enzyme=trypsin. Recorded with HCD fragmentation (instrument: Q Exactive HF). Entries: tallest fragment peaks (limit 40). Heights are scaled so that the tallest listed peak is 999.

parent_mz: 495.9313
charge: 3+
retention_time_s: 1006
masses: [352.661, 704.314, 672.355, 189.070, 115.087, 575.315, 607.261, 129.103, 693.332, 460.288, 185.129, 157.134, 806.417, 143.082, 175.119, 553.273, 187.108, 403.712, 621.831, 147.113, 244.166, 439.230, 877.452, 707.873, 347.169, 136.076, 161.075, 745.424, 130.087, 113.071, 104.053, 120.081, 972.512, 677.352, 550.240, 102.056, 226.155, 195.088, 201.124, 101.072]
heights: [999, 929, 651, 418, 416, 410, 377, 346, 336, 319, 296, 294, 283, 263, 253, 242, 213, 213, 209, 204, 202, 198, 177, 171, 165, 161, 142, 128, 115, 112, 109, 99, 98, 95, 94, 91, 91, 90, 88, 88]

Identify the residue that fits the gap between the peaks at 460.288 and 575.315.
Gap: 115.027 | Match: aspartate (D) | Residue mass: 115.027

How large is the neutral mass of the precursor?
Subtract 1.00728 from the m/z and multiply the result by 3: 1484.772 Da.

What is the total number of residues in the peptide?
14 residues in total.

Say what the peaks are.
y1+ +R = 175.119, y4+ +TAL = 460.288, y5+ +D = 575.315, y9+ = 972.512, y11++ +NR = 621.831, y12++ +T = 672.355, y13++ +A = 707.873, b2+ +AA = 143.082, a2+ = 115.087

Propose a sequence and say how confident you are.
AATNRPNSVDTALR
Posterior probability: 99%

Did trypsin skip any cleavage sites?
No missed sites.

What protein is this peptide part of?
vesicle-fusing ATPase (LOC116302752, A0A6P8IMB3, Actinia tenebrosa), residues 340 to 353.